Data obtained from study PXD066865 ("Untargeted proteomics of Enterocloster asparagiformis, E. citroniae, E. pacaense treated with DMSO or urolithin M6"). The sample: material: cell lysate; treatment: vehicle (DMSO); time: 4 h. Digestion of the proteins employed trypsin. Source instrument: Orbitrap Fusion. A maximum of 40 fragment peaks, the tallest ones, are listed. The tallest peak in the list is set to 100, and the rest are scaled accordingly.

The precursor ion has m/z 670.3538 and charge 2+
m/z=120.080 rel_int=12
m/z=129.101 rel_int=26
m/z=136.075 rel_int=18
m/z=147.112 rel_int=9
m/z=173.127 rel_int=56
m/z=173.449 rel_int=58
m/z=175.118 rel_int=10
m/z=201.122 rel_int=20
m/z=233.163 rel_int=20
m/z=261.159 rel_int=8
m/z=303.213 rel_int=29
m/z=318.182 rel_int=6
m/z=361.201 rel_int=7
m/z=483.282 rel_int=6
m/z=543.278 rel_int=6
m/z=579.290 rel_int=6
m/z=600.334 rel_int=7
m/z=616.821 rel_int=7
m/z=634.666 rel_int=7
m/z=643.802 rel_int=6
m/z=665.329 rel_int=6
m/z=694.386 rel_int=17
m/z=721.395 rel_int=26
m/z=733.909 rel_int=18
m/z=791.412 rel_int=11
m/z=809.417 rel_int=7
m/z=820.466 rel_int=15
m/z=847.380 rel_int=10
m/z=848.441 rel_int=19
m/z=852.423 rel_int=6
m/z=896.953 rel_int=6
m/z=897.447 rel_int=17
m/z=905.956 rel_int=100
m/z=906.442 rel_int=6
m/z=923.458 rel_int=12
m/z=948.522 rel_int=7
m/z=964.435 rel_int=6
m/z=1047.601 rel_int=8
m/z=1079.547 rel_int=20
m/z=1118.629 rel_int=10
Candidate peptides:
1. FIGVNDPELAHK | 0.99
Modified residues: none; Molecular formula: C61H94N16O18; Calculated monoisotopic mass: 1338.6932 Da; Mass error: -0.1 ppm; Matched intensity: 24%; Cleavages seen: 6 of 11; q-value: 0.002; Measured neutral mass: 1338.693 Da
Peak identities: {"120.08": "immonium F", "129.10": "y1-H2O", "147.11": "y1", "233.16": "a2", "261.16": "b2", "318.18": "b3", "694.39": "y6", "791.41": "y7-H2O", "809.42": "y7", "906.44": "y8-NH3", "923.46": "y8", "1079.55": "y10"}
Likely interfering peptide: TVDNDGYKAVQVGFVDKR/3 at m/z 671.01, with y1 175.12, b2 201.12, y2 303.21, y6 721.40, y7 820.47, y8 948.52, b9 964.44, y9 1047.60, y10 1118.63